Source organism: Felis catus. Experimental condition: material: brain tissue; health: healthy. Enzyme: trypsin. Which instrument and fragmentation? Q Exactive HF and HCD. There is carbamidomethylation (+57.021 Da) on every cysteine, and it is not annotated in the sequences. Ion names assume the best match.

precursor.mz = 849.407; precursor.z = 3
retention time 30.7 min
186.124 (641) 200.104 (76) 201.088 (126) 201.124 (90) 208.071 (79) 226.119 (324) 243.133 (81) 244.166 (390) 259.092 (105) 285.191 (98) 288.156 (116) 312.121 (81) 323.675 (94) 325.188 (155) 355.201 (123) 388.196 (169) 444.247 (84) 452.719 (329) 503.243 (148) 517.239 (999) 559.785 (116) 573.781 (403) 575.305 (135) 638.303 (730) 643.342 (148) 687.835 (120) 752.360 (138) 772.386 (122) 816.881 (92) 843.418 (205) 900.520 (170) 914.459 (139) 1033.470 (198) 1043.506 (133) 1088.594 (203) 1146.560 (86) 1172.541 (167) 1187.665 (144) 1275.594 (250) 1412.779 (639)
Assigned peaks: y2 = 244.17; y4 = 444.25; y6 = 643.34; y7 = 772.39; y8 = 843.42; y9 = 914.46; y10 = 1043.51; y11 = 1172.54; b5 = 575.31; b5(2+) = 288.16; b6(2+) = 323.68; b7(2+) = 388.20; b8(2+) = 452.72; b9 = 1033.47; b9(2+) = 517.24; b10 = 1146.56; b10(2+) = 573.78; b11 = 1275.59; b11(2+) = 638.30; b12(2+) = 687.84; b13(2+) = 752.36; b14(2+) = 816.88; y3-H2O = 355.20; int AQ = 200.10; int AE = 201.09; int EL = 243.13; int EE = 259.09
Candidate: RPSPHAEEELEVEEAAEAQAEPK
How sure: 99%
Also possible: none
Modifications: none
Molecular formula: C107H168N30O42
Calculated mass: 2545.1932 Da
Explained intensity: 67%
Bonds covered: 15 of 22
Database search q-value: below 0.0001
Protein match: Microtubule-associated protein (MAP2, A0ABI7YUH5)
Stretches of unproven order: R1-H5, A18-Q19, A20-E21, P22-K23